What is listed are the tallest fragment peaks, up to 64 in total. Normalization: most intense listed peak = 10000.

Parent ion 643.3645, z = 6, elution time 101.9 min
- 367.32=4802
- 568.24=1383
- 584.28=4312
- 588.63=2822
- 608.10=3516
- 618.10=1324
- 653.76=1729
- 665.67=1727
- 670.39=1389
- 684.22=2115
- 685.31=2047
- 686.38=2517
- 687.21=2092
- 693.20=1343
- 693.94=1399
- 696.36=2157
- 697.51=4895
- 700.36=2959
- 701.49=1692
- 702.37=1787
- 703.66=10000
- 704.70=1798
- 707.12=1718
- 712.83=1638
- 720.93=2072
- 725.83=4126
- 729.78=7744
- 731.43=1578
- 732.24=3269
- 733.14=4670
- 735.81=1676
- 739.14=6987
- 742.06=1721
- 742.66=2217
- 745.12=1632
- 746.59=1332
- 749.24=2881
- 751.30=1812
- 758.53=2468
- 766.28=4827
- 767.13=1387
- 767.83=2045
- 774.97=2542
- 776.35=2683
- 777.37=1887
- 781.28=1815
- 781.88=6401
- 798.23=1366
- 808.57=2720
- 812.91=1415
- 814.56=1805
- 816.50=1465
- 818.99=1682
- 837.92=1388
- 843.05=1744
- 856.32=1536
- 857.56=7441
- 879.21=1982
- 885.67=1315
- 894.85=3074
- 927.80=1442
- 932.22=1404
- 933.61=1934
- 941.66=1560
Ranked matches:
  DVKSPVTVDKEKVRQAIVNSMENLIKAEPKITKF	highly likely
Formula: C171H292N46O52S | Precursor mass error: +2.4 ppm | Matched intensity: 8% | Backbone bonds with an ion: 4 of 33 | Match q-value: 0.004 | Precursor neutral mass: 3854.143 Da
Identified fragments: {"y6(2+)": 367.32, "b20(3+)": 732.24, "b24(3+)": 894.85, "y8": 933.61}

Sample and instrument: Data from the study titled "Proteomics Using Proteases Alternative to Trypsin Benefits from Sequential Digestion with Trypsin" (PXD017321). Organism(s): Schizosaccharomyces pombe OY26. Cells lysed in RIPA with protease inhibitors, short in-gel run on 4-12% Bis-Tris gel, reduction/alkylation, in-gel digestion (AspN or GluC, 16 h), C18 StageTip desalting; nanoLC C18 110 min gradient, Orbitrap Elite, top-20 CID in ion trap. The protease here was Asp-N. Which instrument and fragmentation? LTQ Orbitrap Elite and CID. Fragment tolerance: 0.5 m/z.